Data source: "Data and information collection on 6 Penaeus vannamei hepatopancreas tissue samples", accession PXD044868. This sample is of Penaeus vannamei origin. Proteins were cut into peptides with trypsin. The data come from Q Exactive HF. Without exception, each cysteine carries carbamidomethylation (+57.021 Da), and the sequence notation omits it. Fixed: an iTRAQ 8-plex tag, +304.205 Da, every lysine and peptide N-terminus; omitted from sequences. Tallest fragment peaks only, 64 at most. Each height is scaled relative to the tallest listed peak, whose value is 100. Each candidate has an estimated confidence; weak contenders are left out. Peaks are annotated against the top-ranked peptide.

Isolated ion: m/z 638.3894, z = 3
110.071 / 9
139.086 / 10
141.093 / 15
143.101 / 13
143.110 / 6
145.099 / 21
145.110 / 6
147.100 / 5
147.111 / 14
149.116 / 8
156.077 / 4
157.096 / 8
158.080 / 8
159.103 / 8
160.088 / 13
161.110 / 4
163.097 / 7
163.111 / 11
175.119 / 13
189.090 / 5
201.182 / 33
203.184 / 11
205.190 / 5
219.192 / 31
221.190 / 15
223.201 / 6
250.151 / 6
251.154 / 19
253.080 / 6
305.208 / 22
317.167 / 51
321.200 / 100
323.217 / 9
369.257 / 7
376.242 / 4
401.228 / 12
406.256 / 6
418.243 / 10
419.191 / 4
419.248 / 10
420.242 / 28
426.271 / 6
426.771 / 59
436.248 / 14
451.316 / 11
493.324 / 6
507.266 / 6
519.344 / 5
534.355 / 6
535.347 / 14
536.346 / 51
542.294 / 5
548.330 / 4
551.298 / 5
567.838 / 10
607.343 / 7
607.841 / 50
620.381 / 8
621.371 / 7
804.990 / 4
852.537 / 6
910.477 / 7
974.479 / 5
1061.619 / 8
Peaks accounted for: {"y1 +K": 451.316, "y7": 1061.619, "b1++ +K": 369.257, "b2 +D": 852.537, "b2++": 426.771, "b5++ +PAN": 567.838}
Candidates, best first:
* KDPANIQSK [unlikely, 25%]
Neutral mass: 1912.146 Da